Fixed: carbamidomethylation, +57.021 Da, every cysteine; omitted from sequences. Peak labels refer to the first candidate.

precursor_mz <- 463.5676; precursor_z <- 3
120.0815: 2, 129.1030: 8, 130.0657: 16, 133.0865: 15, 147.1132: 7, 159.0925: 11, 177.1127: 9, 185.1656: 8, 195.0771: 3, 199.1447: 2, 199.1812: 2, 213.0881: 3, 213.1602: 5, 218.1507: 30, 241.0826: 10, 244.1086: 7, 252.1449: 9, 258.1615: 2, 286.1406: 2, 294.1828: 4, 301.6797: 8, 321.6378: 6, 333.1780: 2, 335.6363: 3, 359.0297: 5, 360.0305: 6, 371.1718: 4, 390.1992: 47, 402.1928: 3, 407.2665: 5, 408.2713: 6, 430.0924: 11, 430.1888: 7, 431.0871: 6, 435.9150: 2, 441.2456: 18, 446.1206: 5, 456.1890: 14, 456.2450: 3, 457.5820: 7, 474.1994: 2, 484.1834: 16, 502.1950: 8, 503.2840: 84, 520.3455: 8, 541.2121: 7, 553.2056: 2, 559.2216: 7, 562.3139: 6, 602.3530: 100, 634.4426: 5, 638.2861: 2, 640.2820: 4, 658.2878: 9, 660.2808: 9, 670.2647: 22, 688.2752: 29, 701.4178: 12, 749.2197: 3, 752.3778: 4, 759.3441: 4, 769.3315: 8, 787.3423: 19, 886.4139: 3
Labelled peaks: y1 = 147.1132 | y2 = 218.1507 | y3 = 333.1780 | y4 = 390.1992 | y5 = 503.2840 | y5(2+) = 252.1449 | y6 = 602.3530 | y6(2+) = 301.6797 | y7 = 701.4178 | b4 = 502.1950 | b5 = 688.2752 | b6 = 787.3423 | b7 = 886.4139 | y1-H2O = 129.1030 | b2-H2O = 241.0826 | b4-H2O = 484.1834 | b5-H2O = 670.2647 | b6-H2O = 769.3315 | a4 = 474.1994 | a5 = 660.2808 | a6 = 759.3441 | internal VI-CO = 185.1656 | internal VV = 199.1447 | internal VI = 213.1602 | internal GW = 244.1086 | internal IGD = 286.1406 | internal GWW = 430.1888 | imm(W) = 159.0925
Interpretation: EEGWWVVIGDAK - 99%
Mods: none | Chemical formula: C65H93N15O19 | Explained intensity: 69% | Bond coverage: 8 of 11 | Protein match: U5 small nuclear ribonucleoprotein 200 kDa helicase (SNRNP200, O75643) | Position in protein: 2061-2072 | Measured neutral mass: 1387.681 Da | Residues the ladder does not order: E1-W4

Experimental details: Origin (species): Homo sapiens. For digestion, trypsin was used. Fragmented by HCD.